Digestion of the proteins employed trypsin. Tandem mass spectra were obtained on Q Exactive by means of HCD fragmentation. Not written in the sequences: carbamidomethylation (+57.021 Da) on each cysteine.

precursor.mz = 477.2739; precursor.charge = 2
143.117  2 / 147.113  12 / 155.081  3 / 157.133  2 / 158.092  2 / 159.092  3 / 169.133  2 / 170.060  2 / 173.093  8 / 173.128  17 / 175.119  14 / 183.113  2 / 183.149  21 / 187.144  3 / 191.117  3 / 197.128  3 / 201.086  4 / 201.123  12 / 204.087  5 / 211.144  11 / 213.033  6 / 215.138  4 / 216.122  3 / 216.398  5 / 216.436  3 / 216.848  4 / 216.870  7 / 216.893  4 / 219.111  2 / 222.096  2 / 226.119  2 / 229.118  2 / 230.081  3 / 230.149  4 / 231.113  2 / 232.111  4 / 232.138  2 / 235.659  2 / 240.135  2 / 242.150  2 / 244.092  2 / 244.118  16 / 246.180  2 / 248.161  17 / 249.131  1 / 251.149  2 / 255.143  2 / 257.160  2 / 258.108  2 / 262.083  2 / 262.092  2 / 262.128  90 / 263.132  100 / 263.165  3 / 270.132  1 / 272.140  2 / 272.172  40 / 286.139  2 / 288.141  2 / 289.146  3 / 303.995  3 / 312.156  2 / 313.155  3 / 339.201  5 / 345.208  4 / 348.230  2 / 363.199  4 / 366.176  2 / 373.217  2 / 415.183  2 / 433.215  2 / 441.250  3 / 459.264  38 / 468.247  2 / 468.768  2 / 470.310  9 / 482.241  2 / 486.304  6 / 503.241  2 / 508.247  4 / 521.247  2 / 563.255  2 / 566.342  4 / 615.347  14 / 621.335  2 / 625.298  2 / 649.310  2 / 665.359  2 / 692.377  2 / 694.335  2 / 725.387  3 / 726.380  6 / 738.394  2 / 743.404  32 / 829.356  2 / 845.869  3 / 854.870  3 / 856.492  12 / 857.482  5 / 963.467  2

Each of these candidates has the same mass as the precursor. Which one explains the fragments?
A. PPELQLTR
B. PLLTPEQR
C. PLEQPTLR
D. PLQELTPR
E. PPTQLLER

D; PLQELTPR. Ion matches (b and y): 2 for A, 4 for B, 6 for C, 10 for D and 2 for E.

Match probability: 99%
Fragment matches:
* 272.172 = y2
* 743.404 = y6
* 183.149 = a2
* 175.119 = y1
* 615.347 = y5
* 856.492 = y7
* 211.144 = b2
* 726.380 = y6-NH3
* 486.304 = y4
* 339.201 = b3
* 363.199 = y6-H2O++
* 255.143 = y2-NH3
* 158.092 = y1-NH3
* 373.217 = y3
* 468.247 = b4